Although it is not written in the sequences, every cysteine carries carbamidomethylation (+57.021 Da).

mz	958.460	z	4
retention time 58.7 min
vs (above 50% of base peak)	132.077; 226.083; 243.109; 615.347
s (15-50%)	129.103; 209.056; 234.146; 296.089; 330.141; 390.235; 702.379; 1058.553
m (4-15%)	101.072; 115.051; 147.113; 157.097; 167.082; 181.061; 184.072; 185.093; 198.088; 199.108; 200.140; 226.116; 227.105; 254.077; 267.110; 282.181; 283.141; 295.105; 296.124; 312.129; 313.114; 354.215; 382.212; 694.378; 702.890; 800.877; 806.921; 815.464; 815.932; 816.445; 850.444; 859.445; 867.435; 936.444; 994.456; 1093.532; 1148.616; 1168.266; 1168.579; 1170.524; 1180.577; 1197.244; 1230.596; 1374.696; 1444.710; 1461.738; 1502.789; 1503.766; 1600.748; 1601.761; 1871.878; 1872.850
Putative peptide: NQSPEPSSGPRGEVPLAKQPSSPSGEGDGGELSPQGVSK
Match probability: 90%
Elemental formula: C159H256N48O62 | Protein match: Raftlin (RFTN1, Q14699) | Neutral mass: 3829.811 Da | Order not fixed by the main ion series: N1-Q2, P4-Q19, P20-S22, P23-E26, G27-D28, G29-E31, P34-Q35, G36-V37
Fragment annotation:
243.109 → b2
226.083 → b2-NH3
615.347 → y6
129.103 → y1-H2O
330.141 → b3
702.379 → y7
234.146 → y2
1058.553 → y11
390.235 → y4
115.051 → internal-GG
313.114 → b3-NH3
815.464 → y8
199.108 → internal-PE-CO
283.141 → internal-PQG
1230.596 → y13
1871.878 → y20
227.105 → internal-PE
936.444 → y20^2
1601.761 → y17 M+1
185.093 → internal-SP
800.877 → y17^2
1600.748 → y17
157.097 → internal-GV
382.212 → internal-PQGV
200.140 → internal-AK
147.113 → y1
312.129 → b3-H2O
354.215 → internal-KQP
101.072 → immonium Q
282.181 → internal-PLA
167.082 → internal-SP-H2O

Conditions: This sample is of Homo sapiens origin. Experimental condition: material: peripheral blood mononuclear cells; treatment: inflammatory stimulation plus dexamethasone; extract: nuclear proteins; method: Q Exactive LC-MS/MS. Digested with trypsin. Acquired with HCD fragmentation.